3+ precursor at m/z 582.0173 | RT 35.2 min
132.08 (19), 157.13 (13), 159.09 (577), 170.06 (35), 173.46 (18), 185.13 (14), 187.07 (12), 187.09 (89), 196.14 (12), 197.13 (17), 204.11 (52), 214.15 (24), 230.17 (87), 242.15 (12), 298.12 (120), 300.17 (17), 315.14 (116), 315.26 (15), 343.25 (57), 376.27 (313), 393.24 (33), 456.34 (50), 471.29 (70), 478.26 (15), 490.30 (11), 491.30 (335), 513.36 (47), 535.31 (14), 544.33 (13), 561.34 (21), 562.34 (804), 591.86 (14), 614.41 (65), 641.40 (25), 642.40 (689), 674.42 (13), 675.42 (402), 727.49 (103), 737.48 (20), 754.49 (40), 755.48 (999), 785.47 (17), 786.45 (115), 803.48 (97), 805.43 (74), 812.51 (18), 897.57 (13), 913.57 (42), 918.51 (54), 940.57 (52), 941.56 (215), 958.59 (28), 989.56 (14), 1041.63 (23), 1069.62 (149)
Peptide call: (tmt)-ILGEIWQIADK(tmt) [near certain, 99%]
Mods: a TMT 6/10/11-plex tag on the N-terminus and a TMT 6/10/11-plex tag on K11
Elemental formula: C76[13C]8H136N16[15N]2O21
Precursor error: -2.1 ppm
Share of listed intensity explained: 87%
Bond coverage: 10 of 10
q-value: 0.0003
Taxon: Chaetomium thermophilum
Measured neutral mass: 1743.030 Da
Identified fragments: int. IA-CO (157.13) | imm. W (159.09) | int. IA (185.13) | int. GE (187.07) | int. QI-CO (214.15) | cleaved tag (230.17) | int. QI (242.15) | int. IW (300.17) | int. WQ (315.14) | a1 (315.26) | b1 (343.25) | y1 (376.27) | y5-H2O++ (393.24) | b2 (456.34) | y2 (491.30) | b3 (513.36) | y3-H2O (544.33) | y3 (562.34) | a4 (614.41) | b4 (642.40) | y4 (675.42) | a5 (727.49) | b5-H2O (737.48) | b5 (755.48) | y5-H2O (785.47) | y5-NH3 (786.45) | y5 (803.48) | a6 (913.57) | b6 (941.56) | y6 (989.56) | a7 (1041.63) | b7 (1069.62)

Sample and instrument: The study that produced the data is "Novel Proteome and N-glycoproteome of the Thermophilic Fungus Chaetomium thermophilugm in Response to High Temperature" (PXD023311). Sample organism: Thermochaetoides thermophila. Experimental condition: strain: CGMCC 3.17990; material: mycelium; medium: CCM medium; time: 3 days growth; temperature: 30, 50 and 55 °C mixed in one TMT set; fraction: 13. The digestion used trypsin. Fragmentation was carried out by HCD, with Q Exactive Plus as the instrument.